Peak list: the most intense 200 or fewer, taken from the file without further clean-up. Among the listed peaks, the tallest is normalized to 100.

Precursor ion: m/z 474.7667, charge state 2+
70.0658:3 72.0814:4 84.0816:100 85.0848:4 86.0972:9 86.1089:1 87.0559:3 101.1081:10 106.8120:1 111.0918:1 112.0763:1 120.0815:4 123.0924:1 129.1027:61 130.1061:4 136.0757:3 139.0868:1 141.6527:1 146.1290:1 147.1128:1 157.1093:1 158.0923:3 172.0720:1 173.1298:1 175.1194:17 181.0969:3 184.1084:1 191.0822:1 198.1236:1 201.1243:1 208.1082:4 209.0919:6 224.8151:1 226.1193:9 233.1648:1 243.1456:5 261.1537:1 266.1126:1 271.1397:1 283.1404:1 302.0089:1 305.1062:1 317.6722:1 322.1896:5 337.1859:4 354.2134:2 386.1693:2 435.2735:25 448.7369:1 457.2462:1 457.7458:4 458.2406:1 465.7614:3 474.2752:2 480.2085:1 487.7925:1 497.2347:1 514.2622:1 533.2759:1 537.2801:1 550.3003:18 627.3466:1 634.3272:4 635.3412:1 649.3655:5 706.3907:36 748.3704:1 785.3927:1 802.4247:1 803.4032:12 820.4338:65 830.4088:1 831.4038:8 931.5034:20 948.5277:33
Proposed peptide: KNGVDIFR (confidence 99%)
Modifications: none; Monoisotopic mass: 947.5189 Da; Bonds covered: 7 of 7; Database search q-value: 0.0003; Protein: Pyruvate carboxylase (SMACR_05967, A0A8S8ZUM7); Position in protein: 641-648; Order not shown by the fragments: none
Assignments: 72.0814 [immonium V] | 84.0816 [immonium K-17] | 85.0848 [immonium K-17 13C] | 86.0972 [immonium L/I] | 87.0559 [immonium N] | 101.1081 [a1] | 120.0815 [immonium F] | 157.1093 [y1-18] | 158.0923 [y1-17] | 172.0720 [int(NG)] | 175.1194 [y1] | 226.1193 [b2-17] | 243.1456 [b2] | 271.1397 [int(NGV)] | 283.1404 [b3-17] | 322.1896 [y2] | 386.1693 [int(NGVD)] | 435.2735 [y3] | 465.7614 [p-18^2] | 497.2347 [b5-17] | 514.2622 [b5] | 533.2759 [y4-17] | 550.3003 [y4] | 627.3466 [b6] | 649.3655 [y5] | 706.3907 [y6] | 802.4247 [y7-18] | 803.4032 [y7-17] | 820.4338 [y7] | 948.5277 [p]

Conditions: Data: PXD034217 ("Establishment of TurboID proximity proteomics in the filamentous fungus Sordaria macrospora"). The biological source of the sample is Sordaria macrospora. Sample details: material: mycelium; medium: Sordaria Westergaard's medium with 50 nM biotin and 40 mg/L arginine; time: 4 days growth; treatment: biotin boost 10 µM, 30 min; extract: biotin affinity purification (Strep-Tactin). The digest was prepared with trypsin. What were the spectra measured on? Q Exactive HF. Charge deconvolution was applied to those fragments whose charge was readable.